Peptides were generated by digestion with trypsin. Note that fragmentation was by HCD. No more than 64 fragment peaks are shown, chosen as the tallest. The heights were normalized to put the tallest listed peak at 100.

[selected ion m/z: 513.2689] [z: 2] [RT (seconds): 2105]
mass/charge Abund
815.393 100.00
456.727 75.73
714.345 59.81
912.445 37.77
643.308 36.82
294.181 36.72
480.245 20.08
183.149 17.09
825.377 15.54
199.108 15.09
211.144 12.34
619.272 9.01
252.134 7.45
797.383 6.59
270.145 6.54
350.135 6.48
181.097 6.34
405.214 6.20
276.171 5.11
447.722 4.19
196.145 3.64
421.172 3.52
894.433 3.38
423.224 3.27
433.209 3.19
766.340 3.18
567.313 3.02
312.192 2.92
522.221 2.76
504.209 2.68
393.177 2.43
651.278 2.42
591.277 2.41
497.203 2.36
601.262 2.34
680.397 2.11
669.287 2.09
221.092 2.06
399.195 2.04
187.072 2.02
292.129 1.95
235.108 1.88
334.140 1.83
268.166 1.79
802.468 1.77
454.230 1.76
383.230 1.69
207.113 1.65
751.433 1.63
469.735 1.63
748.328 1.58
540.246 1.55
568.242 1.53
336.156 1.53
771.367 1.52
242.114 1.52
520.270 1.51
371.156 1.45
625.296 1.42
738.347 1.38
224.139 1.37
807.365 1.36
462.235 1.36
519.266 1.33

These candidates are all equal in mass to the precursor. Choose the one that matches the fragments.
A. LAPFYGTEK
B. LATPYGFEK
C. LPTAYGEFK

C = LPTAYGEFK.

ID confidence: 99%
Labelled peaks: internal PT-H2O = 181.097, a2+ = 183.149, internal GE = 187.072, internal PT = 199.108, internal AY-CO = 207.113, b2+ = 211.144, internal YG = 221.092, internal AY = 235.108, internal PTA-H2O = 252.134, internal PTA = 270.145, y2-H2O+ = 276.171, internal AYG = 292.129, y2+ = 294.181, b3+ = 312.192, internal GEF = 334.140, internal TAY = 336.156, internal YGE = 350.135, b4+ = 383.230, internal TAYG = 393.177, y7-H2O++ = 399.195, y3-H2O+ = 405.214, internal AYGE = 421.172, y3+ = 423.224, internal PTAY = 433.209, y8-H2O++ = 447.722, y8++ = 456.727, y4-H2O+ = 462.235, y4+ = 480.245, internal YGEF = 497.203, internal PTAYGE = 619.272, y5-H2O+ = 625.296, y5+ = 643.308, y6+ = 714.345, y7-H2O+ = 797.383, y7+ = 815.393, y8-H2O+ = 894.433, y8+ = 912.445